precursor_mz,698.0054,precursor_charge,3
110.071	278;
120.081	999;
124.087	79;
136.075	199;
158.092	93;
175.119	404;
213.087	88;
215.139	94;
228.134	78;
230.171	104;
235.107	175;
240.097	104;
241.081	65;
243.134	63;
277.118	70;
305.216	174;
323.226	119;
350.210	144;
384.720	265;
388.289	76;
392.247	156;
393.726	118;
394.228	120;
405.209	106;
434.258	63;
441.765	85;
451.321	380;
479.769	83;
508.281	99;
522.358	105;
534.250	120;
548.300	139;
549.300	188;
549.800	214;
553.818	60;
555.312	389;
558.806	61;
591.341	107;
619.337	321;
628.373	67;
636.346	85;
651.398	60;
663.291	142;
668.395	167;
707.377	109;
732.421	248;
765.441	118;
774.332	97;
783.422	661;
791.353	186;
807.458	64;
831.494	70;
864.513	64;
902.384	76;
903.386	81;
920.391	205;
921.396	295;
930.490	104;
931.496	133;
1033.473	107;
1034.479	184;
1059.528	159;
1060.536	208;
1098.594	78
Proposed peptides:
- [TMTpro]-SYIDFEIEQEETER (99%)
Modified residues: a TMTpro tag on the N-terminus | Chemical formula: C85[13C]7H139N19[15N]2O34 | Calculated mass: 2090.9969 Da | Precursor mass error: -1.2 ppm | Bonds covered: 12 of 13 | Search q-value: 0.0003 | Source protein: Crooked neck-like protein 1 (CRNKL1, Q9BZJ0) | Residues: 681-694 | Residues whose order the peaks leave open: T12-E13
Peak annotations: {"imm. F": 120.081, "imm. Y": 136.075, "y1-NH3": 158.092, "y1": 175.119, "EI-CO internal": 215.139, "EI internal": 243.134, "FE internal": 277.118, "intact tag": 305.216, "b1": 392.247, "y3": 405.209, "y4": 534.250, "b2": 555.312, "y5": 663.291, "b3": 668.395, "y6-NH3": 774.332, "b4": 783.422, "y6": 791.353, "y7-H2O": 902.384, "y7-H2O iso1": 903.386, "y7": 920.391, "b5": 930.490, "y8": 1033.473, "b6": 1059.528, "b6 iso1": 1060.536}

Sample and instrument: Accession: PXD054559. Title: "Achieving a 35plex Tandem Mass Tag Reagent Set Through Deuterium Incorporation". The material is from Homo sapiens. Conditions of this sample: material: cells. Digestion was done with trypsin. Fragmented using HCD.